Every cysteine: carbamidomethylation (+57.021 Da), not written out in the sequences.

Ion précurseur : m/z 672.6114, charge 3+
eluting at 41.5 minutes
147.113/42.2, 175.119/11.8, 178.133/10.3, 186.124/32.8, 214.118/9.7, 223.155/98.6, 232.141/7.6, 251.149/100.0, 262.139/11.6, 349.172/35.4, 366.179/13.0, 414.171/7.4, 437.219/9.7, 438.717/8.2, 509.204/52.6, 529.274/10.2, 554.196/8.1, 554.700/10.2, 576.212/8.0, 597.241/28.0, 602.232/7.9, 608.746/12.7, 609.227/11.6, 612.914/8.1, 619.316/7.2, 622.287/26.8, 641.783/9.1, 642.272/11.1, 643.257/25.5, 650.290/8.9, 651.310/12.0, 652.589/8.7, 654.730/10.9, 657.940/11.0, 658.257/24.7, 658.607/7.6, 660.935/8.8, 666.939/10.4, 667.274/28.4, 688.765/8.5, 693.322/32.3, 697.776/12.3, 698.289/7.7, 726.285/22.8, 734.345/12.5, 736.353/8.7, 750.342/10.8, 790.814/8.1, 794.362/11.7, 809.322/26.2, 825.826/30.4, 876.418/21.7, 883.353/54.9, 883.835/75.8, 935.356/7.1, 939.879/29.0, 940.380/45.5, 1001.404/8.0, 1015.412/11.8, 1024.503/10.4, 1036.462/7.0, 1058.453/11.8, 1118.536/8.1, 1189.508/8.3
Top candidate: unidentified
Observed mass: 2014.812 Da

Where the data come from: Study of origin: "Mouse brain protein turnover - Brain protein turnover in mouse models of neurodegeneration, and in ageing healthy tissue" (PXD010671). Organism: Mus musculus. Enzymatic digestion was performed using trypsin. Recorded with HCD fragmentation (instrument: Q Exactive).